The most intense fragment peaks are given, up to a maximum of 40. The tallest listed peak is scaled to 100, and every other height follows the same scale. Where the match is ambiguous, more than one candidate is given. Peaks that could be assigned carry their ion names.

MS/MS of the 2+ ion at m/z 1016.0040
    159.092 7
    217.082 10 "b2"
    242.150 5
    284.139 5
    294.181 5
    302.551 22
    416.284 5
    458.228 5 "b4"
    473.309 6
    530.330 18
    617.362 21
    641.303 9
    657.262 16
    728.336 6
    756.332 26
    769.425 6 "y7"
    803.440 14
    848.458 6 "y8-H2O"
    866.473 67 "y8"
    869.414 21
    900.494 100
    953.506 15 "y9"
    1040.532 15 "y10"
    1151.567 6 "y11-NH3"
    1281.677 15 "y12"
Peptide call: SEIQYELQSSPPNNPVTK
ID confidence: 90%
Lower-ranked matches: none close
Modifications: none | Formula: C88H139N23O32 | Theoretical neutral mass: 2029.9956 Da | Mass error: -1.1 ppm | Share of listed intensity explained: 34% | Cleavages seen: 7 of 17 | Source protein: Mitochondrial acidic protein MAM33 (KK1_040385, A0A151R6X2) | Organism: Cajanus cajan | Observed mass: 2029.993 Da | Order not fixed by the main ion series: S1-E2, I3-Q4, Y5-E6, L7-Q8, P12-K18

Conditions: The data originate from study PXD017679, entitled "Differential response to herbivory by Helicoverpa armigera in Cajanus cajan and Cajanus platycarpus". Material from Cajanus cajan was analysed. Recorded for this sample: material: leaf. The digest was prepared with trypsin. Instrument: Q Exactive HF.